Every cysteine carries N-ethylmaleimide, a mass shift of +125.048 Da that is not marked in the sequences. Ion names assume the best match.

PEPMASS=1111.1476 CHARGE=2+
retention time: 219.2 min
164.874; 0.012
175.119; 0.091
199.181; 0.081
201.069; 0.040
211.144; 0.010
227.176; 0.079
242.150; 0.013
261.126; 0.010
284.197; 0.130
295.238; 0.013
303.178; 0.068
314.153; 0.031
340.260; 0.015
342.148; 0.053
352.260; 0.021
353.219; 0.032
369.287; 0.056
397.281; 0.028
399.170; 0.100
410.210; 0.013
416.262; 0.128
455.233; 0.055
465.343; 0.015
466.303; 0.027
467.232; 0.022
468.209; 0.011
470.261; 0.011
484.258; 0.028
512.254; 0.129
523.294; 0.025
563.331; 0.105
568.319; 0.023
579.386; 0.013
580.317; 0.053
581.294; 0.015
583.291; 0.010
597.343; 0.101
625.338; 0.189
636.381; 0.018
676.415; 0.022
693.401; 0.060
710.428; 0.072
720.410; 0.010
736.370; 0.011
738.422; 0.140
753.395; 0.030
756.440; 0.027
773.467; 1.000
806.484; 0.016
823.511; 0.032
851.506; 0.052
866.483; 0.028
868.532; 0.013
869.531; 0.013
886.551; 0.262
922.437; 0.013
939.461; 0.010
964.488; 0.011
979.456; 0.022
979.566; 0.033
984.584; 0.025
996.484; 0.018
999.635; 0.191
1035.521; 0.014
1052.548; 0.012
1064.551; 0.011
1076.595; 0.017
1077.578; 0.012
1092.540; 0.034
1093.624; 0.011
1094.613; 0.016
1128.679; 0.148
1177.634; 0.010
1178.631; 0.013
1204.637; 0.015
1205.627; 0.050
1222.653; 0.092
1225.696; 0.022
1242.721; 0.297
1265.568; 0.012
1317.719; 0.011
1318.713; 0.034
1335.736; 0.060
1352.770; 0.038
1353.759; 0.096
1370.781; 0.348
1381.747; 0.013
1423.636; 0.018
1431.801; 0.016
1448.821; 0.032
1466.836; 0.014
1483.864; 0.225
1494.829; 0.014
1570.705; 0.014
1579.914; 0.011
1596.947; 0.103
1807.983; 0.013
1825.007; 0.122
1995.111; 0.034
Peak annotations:
| m/z | ion |
|---|---|
| 175.119 | y1 |
| 303.178 | y2 |
| 416.262 | y3 |
| 563.331 | y4 |
| 676.415 | y5 |
| 773.467 | y6 |
| 886.551 | y7 |
| 999.635 | y8 |
| 1128.679 | y9 |
| 1242.721 | y10 |
| 1370.781 | y11 |
| 1483.864 | y12 |
| 1596.947 | y13 |
| 1825.007 | y14 |
| 1995.111 | y16 |
| 227.176 | b2 |
| 284.197 | b3 |
| 397.281 | b4 |
| 625.338 | b5 |
| 738.422 | b6 |
| 851.506 | b7 |
| 979.566 | b8 |
| 1222.653 | b10 |
| 1335.736 | b11 |
| 1448.821 | b12 |
| 756.440 | y6-NH3 |
| 869.531 | y7-NH3 |
| 1225.696 | y10-NH3 |
| 1352.770 | y11-H2O |
| 1353.759 | y11-NH3 |
| 1466.836 | y12-NH3 |
| 1579.914 | y13-NH3 |
| 1807.983 | y14-NH3 |
| 720.410 | b6-H2O |
| 1204.637 | b10-H2O |
| 1205.627 | b10-NH3 |
| 1317.719 | b11-H2O |
| 1318.713 | b11-NH3 |
| 1431.801 | b12-NH3 |
| 199.181 | a2 |
| 369.287 | a4 |
| 597.343 | a5 |
| 710.428 | a6 |
| 823.511 | a7 |
| 211.144 | internal LP |
| 242.150 | internal LQ |
| 314.153 | internal LC-CO |
| 342.148 | internal LC |
| 399.170 | internal GLC |
| 455.233 | internal LCL |
| 470.261 | internal NELL |
| 512.254 | internal IGLC |
| 568.319 | internal LCLL |
| 583.291 | internal CLLQ |
Hits:
1) LIGLCLLQNELLPLFLQR - almost certain
Molecular formula: C104H173N25O26S
Cleavages seen: 16 of 17
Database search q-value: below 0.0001
From protein: E3 ubiquitin-protein ligase hyd (hyd, P51592)
Precursor neutral mass: 2220.281 Da

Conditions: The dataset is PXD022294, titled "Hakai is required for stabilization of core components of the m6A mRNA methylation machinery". Species: Drosophila melanogaster. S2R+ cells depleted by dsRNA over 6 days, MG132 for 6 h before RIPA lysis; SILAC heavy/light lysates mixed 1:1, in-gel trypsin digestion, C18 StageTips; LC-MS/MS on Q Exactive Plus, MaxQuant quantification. Sample details: strain: S2R+; material: cells; genotype: control knockdown (lacZ dsRNA). Proteins were digested with trypsin. Run on Q Exactive Plus, fragmented with HCD.